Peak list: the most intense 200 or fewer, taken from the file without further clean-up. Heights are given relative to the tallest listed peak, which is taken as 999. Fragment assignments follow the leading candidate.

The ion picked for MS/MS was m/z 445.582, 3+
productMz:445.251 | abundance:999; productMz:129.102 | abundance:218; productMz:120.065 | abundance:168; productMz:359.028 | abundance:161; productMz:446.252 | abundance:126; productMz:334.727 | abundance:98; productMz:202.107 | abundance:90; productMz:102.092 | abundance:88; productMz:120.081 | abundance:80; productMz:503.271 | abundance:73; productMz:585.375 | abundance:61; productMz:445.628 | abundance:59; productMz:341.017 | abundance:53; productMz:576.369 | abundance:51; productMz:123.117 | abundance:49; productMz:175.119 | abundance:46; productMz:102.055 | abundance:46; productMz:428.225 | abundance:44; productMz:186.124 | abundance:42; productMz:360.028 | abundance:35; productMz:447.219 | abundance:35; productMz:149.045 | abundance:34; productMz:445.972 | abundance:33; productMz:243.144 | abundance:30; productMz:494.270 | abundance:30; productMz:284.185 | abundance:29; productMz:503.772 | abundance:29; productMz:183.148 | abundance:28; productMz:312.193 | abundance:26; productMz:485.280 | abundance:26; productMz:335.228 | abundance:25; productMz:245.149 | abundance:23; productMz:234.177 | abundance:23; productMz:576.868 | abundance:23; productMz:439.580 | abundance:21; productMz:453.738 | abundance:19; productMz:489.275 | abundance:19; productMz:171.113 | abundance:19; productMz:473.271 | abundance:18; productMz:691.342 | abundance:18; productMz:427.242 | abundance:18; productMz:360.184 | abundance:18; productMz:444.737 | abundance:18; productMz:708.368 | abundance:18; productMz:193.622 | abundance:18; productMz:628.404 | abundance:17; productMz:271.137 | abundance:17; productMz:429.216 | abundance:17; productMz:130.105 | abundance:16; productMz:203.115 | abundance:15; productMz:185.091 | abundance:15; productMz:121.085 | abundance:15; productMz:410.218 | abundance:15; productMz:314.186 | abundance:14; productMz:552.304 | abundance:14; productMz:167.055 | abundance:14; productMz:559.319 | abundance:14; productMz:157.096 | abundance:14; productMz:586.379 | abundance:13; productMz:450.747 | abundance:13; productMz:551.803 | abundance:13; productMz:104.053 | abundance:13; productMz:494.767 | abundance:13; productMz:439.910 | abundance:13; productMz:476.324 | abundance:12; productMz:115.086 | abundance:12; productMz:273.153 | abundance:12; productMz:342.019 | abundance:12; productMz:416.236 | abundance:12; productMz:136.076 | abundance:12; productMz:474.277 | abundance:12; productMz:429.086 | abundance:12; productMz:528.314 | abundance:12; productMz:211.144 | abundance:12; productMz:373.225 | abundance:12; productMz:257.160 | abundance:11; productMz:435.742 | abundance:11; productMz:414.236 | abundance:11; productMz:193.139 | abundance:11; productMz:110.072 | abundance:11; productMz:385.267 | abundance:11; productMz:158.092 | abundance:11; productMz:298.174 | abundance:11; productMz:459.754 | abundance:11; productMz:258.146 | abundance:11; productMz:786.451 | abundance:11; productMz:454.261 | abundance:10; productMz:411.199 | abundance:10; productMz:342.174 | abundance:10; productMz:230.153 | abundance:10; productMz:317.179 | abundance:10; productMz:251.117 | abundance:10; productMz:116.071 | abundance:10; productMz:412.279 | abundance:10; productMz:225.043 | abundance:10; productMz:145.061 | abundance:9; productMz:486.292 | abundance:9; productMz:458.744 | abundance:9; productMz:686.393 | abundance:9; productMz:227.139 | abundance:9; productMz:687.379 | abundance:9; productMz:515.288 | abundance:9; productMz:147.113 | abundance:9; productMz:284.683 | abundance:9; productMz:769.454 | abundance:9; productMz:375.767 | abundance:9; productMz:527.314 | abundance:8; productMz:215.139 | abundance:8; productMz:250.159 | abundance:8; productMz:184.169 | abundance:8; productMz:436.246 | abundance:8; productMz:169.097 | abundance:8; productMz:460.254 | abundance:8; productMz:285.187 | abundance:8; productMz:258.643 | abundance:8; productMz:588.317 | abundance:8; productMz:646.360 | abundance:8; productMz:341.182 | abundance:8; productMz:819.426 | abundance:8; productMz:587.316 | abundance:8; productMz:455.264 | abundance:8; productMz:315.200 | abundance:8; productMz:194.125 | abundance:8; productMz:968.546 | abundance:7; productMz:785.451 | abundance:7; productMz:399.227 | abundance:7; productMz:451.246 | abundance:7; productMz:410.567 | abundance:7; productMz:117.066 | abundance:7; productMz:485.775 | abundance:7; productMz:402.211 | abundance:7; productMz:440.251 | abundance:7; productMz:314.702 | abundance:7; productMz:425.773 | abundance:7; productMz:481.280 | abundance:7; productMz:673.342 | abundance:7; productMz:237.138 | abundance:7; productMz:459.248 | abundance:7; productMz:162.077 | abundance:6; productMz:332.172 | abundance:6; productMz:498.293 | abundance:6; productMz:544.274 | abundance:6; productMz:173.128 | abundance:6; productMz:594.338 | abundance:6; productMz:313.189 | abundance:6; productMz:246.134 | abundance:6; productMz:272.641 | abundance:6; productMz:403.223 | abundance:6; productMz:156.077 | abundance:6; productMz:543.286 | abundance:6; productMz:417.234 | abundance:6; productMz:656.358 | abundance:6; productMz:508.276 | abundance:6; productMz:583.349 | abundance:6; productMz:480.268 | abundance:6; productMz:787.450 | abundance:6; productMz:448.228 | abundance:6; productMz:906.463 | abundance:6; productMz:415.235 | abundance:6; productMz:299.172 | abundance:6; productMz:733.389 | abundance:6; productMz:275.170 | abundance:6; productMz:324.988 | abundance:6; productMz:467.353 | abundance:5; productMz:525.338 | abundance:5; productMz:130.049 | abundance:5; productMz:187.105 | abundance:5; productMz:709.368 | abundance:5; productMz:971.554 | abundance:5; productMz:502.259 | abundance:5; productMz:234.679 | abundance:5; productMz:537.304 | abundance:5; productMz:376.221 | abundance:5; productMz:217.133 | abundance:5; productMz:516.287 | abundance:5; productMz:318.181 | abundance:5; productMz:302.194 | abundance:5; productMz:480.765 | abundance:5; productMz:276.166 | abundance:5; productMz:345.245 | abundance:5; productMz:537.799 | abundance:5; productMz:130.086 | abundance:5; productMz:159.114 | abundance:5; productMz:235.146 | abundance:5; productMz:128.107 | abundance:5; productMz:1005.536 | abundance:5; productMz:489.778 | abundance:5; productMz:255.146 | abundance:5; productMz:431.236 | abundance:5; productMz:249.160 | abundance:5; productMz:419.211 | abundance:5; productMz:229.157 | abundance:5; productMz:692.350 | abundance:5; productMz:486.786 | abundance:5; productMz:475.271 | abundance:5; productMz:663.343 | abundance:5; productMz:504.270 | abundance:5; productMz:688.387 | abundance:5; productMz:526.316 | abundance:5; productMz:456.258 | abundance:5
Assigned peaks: y1 (120.065), immonium F (120.081), b10++ (503.271), y1-H2O (102.055), b5 (447.219), b10-H2O++ (494.270), b10++ iso1 (503.772), y3-H2O (312.193), p-H2O+++ (439.580), b7 (691.342), b4 (360.184), b5-H2O (429.216), immonium F iso1 (121.085), b8++ (410.218), y6-NH3++ (314.186), b11++ iso1 (552.304), internal PFKVS (559.319), b9-H2O++ (450.747), b11++ (551.803), p-H2O+++ iso1 (439.910), b3 (273.153), internal PFK (373.225), internal SPL (298.174), b9++ (459.754), b4-H2O (342.174), b2 (145.061), y2-H2O (215.139), internal SPFK (460.254), b8 (819.426), y11-NH3++ (587.316), internal KVS (315.200), y4-H2O (399.227), b9-H2O++ iso1 (451.246), a2 (117.066), y5-H2O (498.293), b6 (544.274), b6++ (272.641), b11-NH3++ (543.286), b10 (1005.536), b3-H2O (255.146), b7 iso1 (692.350), a7 (663.343), b10++ iso2 (504.270)
Call: SGKSSPFKVSPLT
Chance of being right: 99%
Not ruled out: nothing close
PTMs: none
Calculated monoisotopic mass: 1333.7242 Da
Backbone bonds with an ion: 11 of 12
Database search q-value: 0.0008
Protein's organism: Homo sapiens
Likely co-fragmented peptide: TKSPLFMGKVVNPTQK, 4+, precursor 444.50. Ions: y1 (147.113), y2 (275.170), b3 (317.179), y3 (376.221), b4 (414.236), y4 (473.271), b5 (527.314), y7 (785.451)

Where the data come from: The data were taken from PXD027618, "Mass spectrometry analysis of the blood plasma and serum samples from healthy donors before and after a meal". The sample derives from Homo sapiens. The sample: material: blood serum; clinical group: healthy; extract: endogenous peptides (below 10 kDa ultrafiltrate, C18 desalted). There was no protease digestion in this experiment. Acquisition was done on Q Exactive HF.